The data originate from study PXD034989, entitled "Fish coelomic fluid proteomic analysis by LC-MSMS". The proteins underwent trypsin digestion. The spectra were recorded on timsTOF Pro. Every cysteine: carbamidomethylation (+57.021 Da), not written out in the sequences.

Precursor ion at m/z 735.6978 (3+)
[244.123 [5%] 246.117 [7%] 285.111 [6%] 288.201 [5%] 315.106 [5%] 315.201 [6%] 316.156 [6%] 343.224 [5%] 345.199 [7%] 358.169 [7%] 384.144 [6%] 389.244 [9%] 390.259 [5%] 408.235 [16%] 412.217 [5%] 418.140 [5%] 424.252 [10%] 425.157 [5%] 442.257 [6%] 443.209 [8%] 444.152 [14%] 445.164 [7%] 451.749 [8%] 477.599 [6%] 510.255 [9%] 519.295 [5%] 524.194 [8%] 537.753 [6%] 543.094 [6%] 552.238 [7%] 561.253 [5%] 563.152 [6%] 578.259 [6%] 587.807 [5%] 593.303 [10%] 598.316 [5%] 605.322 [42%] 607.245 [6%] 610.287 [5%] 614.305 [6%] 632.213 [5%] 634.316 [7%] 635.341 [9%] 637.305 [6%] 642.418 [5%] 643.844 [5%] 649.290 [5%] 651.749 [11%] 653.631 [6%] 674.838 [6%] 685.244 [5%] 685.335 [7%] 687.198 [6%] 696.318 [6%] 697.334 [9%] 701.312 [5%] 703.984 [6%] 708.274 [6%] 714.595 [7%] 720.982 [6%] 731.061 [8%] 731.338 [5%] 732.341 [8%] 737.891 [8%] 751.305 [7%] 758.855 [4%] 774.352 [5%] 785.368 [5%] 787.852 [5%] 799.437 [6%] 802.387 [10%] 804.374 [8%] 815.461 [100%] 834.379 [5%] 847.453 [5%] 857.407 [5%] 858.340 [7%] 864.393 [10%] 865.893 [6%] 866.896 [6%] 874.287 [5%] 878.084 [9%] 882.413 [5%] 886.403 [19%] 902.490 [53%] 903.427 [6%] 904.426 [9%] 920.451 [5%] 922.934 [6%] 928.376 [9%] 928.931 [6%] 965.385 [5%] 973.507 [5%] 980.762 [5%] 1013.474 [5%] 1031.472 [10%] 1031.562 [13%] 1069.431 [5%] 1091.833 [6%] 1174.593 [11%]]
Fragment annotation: 288.201: y2, 358.169: internal ATQG, 389.244: y3, 408.235: y7^2+, 424.252: b5-H2O, 451.749: y8^2+, 587.807: y11^2+, 605.322: y5, 731.338: b7, 737.891: y14^2+, 802.387: b8, 815.461: y7, 882.413: y16^2+, 902.490: y8, 903.427: b9, 922.934: y17-H2O^2+, 1013.474: b10-H2O, 1031.472: b10, 1174.593: y11
Hits:
- VGSVVCEATQGSQSPLSETLR, probability 99%
Modified residues: only the fixed ones
Elemental formula: C90H153N27O35S
Error: -1.2 ppm
Share of listed intensity explained: 38%
Bonds covered: 10 of 20
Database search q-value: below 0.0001